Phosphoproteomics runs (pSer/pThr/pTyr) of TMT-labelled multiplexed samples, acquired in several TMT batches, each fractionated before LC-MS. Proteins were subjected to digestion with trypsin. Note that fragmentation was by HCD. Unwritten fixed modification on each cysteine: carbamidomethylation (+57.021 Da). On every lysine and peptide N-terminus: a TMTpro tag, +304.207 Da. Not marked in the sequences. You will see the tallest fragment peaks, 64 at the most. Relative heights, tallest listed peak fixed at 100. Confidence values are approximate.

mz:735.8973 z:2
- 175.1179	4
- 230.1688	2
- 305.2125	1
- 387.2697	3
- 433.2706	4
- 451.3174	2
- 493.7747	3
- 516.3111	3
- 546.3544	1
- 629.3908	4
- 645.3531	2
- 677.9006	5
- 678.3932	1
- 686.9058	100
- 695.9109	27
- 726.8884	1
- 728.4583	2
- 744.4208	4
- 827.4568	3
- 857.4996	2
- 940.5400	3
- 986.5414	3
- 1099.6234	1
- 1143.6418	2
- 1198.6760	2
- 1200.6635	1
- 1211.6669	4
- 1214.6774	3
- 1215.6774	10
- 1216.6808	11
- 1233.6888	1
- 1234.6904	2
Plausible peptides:
  QIT(+79.97)VEELVR (secure, 99%)
Mods: phosphorylation on T3 | Error: -1.0 ppm | Backbone bonds with an ion: 7 of 8 | Precursor neutral mass: 1469.780 Da | Order not fixed by the main ion series: L7-V8
Assigned peaks: [(175.1179, "y1"), (305.2125, "tag ion"), (387.2697, "y3"), (433.2706, "b1"), (516.3111, "y4"), (546.3544, "b2"), (629.3908, "b3-98"), (645.3531, "y5"), (686.9058, "parent-98^2"), (726.8884, "parent-18^2"), (728.4583, "b4-98"), (744.4208, "y6"), (827.4568, "y7-98"), (857.4996, "b5-98"), (940.5400, "y8-98"), (986.5414, "b6-98"), (1099.6234, "b7-98")]